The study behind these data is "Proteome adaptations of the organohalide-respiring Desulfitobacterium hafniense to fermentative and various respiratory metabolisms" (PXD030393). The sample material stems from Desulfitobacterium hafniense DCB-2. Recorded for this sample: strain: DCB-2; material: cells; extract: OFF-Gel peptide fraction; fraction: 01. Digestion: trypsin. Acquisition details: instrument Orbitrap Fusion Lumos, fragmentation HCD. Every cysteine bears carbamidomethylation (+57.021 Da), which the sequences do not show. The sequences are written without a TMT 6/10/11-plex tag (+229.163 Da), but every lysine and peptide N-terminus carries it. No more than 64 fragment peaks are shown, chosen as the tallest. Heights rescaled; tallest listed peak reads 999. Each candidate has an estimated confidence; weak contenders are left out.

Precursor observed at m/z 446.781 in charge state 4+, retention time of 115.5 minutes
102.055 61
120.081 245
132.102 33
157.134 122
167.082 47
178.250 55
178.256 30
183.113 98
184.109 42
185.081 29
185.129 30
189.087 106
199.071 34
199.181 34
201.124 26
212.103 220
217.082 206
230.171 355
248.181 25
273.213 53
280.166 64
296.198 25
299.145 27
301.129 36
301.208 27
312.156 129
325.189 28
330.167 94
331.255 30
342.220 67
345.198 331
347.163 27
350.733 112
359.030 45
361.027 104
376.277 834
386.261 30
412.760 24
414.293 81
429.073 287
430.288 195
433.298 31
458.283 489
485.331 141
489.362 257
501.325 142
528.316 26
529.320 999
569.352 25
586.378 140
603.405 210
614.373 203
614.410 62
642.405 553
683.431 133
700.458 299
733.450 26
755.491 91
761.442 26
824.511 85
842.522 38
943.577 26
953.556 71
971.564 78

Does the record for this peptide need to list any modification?
No reportable modification.

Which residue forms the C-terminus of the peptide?
That is lysine (K).

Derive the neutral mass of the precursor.
1783.095 Da = 4 × (m/z − 1.00728).

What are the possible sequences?
- DLALISELPNIK, probability 0.99

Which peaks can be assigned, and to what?
529.320 → b3
376.277 → y1
642.405 → b4
458.283 → b2
230.171 → cleaved tag
345.198 → b1
700.458 → y4
489.362 → y2
212.103 → internal-PN
603.405 → y3
217.082 → internal-SE
430.288 → a2
501.325 → a3
586.378 → y3-NH3
683.431 → y4-NH3
312.156 → internal-ISE-H2O
157.134 → internal-LA-CO
350.733 → y4(2+)
189.087 → internal-SE-CO
183.113 → internal-IS-H2O
330.167 → internal-ISE
755.491 → b5
824.511 → b6-H2O
971.564 → b7
953.556 → b7-H2O
342.220 → y4-NH3(2+)
614.410 → a4
102.055 → immonium E
184.109 → internal-PN-CO
842.522 → b6
199.071 → internal-SE-H2O
185.129 → internal-LA
325.189 → internal-LPN
201.124 → internal-IS

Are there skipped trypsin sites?
None.